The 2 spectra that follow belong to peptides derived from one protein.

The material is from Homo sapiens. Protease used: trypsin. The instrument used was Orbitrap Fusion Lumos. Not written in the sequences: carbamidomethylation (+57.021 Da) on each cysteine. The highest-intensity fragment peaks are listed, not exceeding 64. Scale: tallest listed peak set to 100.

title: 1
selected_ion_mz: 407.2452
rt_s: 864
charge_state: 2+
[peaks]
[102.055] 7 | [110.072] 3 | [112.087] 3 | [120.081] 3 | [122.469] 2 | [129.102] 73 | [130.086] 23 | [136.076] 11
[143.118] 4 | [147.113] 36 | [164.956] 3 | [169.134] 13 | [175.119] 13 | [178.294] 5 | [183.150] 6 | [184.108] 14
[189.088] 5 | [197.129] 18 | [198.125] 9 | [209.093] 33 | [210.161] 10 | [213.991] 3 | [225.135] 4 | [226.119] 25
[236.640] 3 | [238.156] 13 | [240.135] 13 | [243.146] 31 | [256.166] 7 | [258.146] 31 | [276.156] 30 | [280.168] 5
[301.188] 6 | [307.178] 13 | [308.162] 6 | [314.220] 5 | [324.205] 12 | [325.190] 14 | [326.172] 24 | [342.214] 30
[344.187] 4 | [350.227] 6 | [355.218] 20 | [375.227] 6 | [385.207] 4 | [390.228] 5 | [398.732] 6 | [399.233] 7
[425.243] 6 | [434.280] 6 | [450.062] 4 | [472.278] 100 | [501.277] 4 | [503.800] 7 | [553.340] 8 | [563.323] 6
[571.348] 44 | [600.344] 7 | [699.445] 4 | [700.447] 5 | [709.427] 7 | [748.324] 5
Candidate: NKVPVEK, almost certain, 99%
Peak labels:
ion	m/z
y1	147.11
y2	276.16
y3	375.23
y4	472.28
y4^2	236.64
y5	571.35
y6	699.45
y6^2	350.23
b2	243.15
b3	342.21
y1-H2O	129.10
y1-NH3	130.09
y2-H2O	258.15
y5-H2O	553.34
b2-H2O	225.14
b2-NH3	226.12
b3-H2O	324.21
b3-NH3	325.19
a3	314.22
precursor-NH3^2	398.73
internal VP-CO	169.13
internal VP	197.13
internal PVE-H2O	308.16
internal PVE	326.17
internal VPVE	425.24
imm E	102.06

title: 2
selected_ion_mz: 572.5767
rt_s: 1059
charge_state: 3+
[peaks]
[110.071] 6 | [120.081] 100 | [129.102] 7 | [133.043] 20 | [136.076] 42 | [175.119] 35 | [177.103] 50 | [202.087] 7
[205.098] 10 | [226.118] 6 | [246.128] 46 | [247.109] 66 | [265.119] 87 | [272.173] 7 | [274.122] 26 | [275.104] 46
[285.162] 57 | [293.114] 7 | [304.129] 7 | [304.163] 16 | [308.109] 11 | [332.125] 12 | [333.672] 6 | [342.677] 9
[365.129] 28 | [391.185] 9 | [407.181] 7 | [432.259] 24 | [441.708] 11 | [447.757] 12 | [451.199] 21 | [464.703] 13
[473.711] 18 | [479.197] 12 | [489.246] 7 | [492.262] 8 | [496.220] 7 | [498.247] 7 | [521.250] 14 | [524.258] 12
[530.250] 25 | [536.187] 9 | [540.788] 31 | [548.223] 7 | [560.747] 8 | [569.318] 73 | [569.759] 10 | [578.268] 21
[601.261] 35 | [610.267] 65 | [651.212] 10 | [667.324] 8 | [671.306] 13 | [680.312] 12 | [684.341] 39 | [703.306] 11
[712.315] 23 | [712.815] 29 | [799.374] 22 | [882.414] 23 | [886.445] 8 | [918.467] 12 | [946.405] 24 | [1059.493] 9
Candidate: EYGFCIM[+15.9949]DN[+0.9840]HKER, almost certain, 99%
Peak labels:
ion	m/z
y1	175.12
y2	304.16
y3	432.26
y4	569.32
y4^2	285.16
y5	684.34
y5^2	342.68
y6	799.37
y7	946.41
y7^2	473.71
y8	1059.49
y8^2	530.25
y9^2	610.27
y11^2	712.32
b2	293.11
y5-NH3	667.32
y5-H2O^2	333.67
y6-H2O^2	391.19
y7-CH4SO	882.41
y7-CH4SO^2	441.71
y7-H2O^2	464.70
y8-CH4SO^2	498.25
y8-H2O^2	521.25
y9-CH4SO^2	578.27
y9-H2O^2	601.26
y11-CH4SO^2	680.31
y11-H2O^2	703.31
b2-H2O	275.10
b3-H2O	332.13
b4-H2O	479.20
a2	265.12
internal GF-CO	177.10
internal GF	205.10
internal CI-CO	246.13
internal CI	274.12
internal FC	308.11
internal GFC	365.13
internal DN[+0.9840]HK	496.22
internal CIM[+15.9949]D	536.19
imm H	110.07
imm F	120.08
imm C(cam)	133.04
imm Y	136.08
y11^2 iso1	712.82

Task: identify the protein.
DNA topoisomerase 1 (TOP1, P11387).

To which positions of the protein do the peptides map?
EYGFCIMDNHKER (337-349), NKVPVEK (539-545).

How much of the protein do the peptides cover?
20 of 765 amino acid residues (3%).